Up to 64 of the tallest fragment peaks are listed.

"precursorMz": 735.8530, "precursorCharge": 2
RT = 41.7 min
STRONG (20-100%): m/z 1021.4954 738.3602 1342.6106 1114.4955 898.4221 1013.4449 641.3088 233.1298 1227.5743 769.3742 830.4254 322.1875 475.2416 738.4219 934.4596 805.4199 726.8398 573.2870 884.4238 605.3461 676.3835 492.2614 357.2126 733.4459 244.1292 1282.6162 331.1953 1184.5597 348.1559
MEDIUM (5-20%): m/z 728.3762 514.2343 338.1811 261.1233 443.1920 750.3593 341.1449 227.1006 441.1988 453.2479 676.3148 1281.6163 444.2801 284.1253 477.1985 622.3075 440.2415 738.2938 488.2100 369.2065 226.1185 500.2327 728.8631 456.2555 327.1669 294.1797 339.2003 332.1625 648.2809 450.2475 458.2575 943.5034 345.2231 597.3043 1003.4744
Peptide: KDITDEFFHYR (99%)
Formula: C68H95N17O20; Calculated mass: 1469.6939 Da; Intensity explained: 35%; Bond coverage: 9 of 10; Measured neutral mass: 1469.691 Da; Order not fixed by the main ion series: Y10-R11
Fragment assignments: 226.1185: b2-H2O+ | 227.1006: b2-NH3+ | 244.1292: b2+ | 338.1811: y2+ | 339.2003: b3-H2O+ | 357.2126: b3+ | 441.1988: y6-NH3++ | 458.2575: b4+ | 475.2416: y3+ | 573.2870: b5+ | 622.3075: y4+ | 726.8398: precursor-H2O++ | 769.3742: y5+ | 898.4221: y6+ | 1013.4449: y7+ | 1114.4955: y8+ | 1227.5743: y9+ | 1342.6106: y10+
Probably mixed in: GEPYSEEAISVMR (2+), giving 284.1253: b3+ | 492.2614: y4+ | 605.3461: y5+ | 676.3835: y6+ | 805.4199: y7+ | 934.4596: y8+ | 1021.4954: y9+ | 1184.5597: y10+ | 1281.6163: y11+

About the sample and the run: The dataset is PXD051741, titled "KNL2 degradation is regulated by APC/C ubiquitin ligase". The biological source of the sample is Arabidopsis thaliana. The sample: extract: IgG bead affinity purification, in-gel tryptic digest. The protease here was trypsin. Instrument = maXis.